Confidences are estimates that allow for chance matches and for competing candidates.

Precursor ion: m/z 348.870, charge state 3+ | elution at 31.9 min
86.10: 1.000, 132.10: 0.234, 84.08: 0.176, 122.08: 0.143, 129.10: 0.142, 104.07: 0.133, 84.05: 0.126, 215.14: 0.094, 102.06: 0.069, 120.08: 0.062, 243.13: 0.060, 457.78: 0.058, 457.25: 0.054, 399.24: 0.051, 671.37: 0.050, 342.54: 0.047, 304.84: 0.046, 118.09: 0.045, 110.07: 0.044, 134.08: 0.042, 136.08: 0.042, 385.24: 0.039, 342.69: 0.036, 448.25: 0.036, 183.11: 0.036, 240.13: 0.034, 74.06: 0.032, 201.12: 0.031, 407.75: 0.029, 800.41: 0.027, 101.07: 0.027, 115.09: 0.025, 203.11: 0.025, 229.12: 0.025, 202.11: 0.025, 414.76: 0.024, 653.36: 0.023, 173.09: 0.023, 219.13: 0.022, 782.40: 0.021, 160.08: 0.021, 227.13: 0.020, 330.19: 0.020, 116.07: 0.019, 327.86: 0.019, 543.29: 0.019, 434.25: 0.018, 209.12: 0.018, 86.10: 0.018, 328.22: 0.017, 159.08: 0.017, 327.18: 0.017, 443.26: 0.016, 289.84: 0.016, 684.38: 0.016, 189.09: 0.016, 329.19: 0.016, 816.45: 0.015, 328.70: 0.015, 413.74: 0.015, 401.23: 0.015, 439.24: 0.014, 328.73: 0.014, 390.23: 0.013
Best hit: LEKKETPSL
Match confidence: very likely, 85%
Chemical formula: C46H81N11O16
Bond coverage: 3 of 8
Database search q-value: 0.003
From protein: Tetratricopeptide repeat protein 27 (TTC27, Q6P3X3)
Neutral mass: 1043.588 Da
Stretches of unproven order: L1-E2, K3-P7
Annotation: 74.06 = imm(T), 84.05 = imm(E-H2O), 84.08 = imm(K-NH3), 86.10 = imm(L/I), 102.06 = imm(E), 132.10 = y_1, 201.12 = y_2-H2O, 215.14 = a_2, 219.13 = y_2, 243.13 = b_2, 413.74 = b_7^2, 448.25 = b_8-H2O^2, 457.25 = b_8^2

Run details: Sample source (organism): Homo sapiens. Sample conditions: strain: HMy2.C1R transfected with HLA-B*40:02; material: B lymphoblastoid cells; extract: HLA class I-bound peptides (W6/32 immunoaffinity, acid elution). No protease digestion was performed before the peptides were measured. Run on Q Exactive, fragmented with HCD.